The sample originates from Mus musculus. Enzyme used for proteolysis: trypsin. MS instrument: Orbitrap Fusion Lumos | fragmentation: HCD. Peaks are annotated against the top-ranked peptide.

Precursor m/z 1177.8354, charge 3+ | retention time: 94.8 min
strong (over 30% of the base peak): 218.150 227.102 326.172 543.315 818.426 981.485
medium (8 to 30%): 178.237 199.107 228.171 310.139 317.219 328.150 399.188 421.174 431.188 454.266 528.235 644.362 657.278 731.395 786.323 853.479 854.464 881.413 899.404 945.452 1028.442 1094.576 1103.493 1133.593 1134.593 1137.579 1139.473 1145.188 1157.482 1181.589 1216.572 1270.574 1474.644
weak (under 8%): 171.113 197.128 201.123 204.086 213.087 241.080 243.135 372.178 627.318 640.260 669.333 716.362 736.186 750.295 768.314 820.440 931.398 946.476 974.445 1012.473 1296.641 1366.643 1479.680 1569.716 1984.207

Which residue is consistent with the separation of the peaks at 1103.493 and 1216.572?
Taking the difference yields 113.079, in agreement with leucine or isoleucine (L/I), residue mass 113.084.

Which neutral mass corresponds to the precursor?
By the relation M = (m/z − 1.00728) × 3, M is 3530.484 Da.

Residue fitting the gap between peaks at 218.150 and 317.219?
The match is valine (V): gap 99.069, residue mass 99.068.

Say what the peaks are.
218.150: y2; 317.219: y3; 543.315: y5; 644.362: y6; 731.395: y7; 818.426: y8; 981.485: y9; 1094.576: y10; 1296.641: y12; 171.113: b2; 716.362: b7; 974.445: b9; 1103.493: b10; 1216.572: b11; 1474.644: b13; 201.123: y2-NH3; 627.318: b6-H2O; 1145.188: parent-H3PO4+++; 199.107: internal TP; 227.102: internal PE; 228.171: internal VK; 243.135: internal EL; 310.139: internal PET-H2O; 326.172: internal PEV; 328.150: internal PET; 372.178: internal EEL; 399.188: internal PETA; 454.266: internal PEVK; 528.235: internal PETAE; 657.278: internal PETAEE

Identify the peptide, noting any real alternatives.
IGFPETAEEELEEIAS(+79.97)ENS(+79.97)DSIYSSTPEVKA
Probability: 0.95

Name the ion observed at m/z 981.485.
The peak at m/z 981.485 is the ion y9, which here means the last 9 residues (YSSTPEVKA), charge 1+.

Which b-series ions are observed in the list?
b2, b7, b9, b10, b11 and b13.